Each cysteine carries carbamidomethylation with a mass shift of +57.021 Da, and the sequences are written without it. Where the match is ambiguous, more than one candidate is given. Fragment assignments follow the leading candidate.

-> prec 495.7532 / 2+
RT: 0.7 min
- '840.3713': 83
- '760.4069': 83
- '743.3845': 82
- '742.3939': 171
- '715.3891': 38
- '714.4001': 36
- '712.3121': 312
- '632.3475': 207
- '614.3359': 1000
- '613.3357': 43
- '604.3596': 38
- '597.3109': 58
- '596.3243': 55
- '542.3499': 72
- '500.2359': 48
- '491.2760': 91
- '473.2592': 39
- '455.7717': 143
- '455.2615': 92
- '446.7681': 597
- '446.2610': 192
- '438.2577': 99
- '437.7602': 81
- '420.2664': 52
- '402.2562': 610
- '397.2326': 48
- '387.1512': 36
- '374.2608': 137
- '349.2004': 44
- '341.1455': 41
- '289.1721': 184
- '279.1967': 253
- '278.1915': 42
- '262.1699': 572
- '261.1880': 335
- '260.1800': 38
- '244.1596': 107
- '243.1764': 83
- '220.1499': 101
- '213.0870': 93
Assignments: [(614.34, "b6-H3PO4"), (402.26, "b4-H3PO4"), (446.77, "precursor-H3PO4 2+"), (262.17, "y2-NH3"), (261.19, "y2-H2O"), (712.31, "b6"), (279.20, "y2"), (289.17, "b3-H3PO4"), (742.39, "b7-H3PO4"), (220.15, "b2"), (213.09, "internal PD"), (491.28, "y4"), (840.37, "b7"), (500.24, "b4"), (341.15, "internal PDQ"), (604.36, "y5"), (387.15, "b3")]
Call: R[Label:13C(6)]GS[Phospho]LPDQK[Label:2H(4)]
Certainty: 99%
Mods: a heavy SILAC label on R1, phosphorylation on S3 and a SILAC label on K8
Calculated mass: 989.4940 Da
Explained intensity: 71%
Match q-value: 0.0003
From protein: F-box only protein 42 (FBXO42, Q6P3S6)
Residues: 486-493
Protein's organism: Homo sapiens
Measured neutral mass: 989.492 Da

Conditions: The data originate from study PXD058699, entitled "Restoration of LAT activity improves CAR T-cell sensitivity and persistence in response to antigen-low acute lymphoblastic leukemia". The material is from Homo sapiens. Sample details: strain: Jurkat (CD22BBz CAR clone) co-incubated with NALM6; material: cells; time: 15 min co-incubation; extract: phosphopeptides (TiO2 and Fe-NTA enrichment); fraction: high pH fraction 5. The digestion used trypsin. Mass spectrometer Q Exactive HF-X, fragmentation HCD.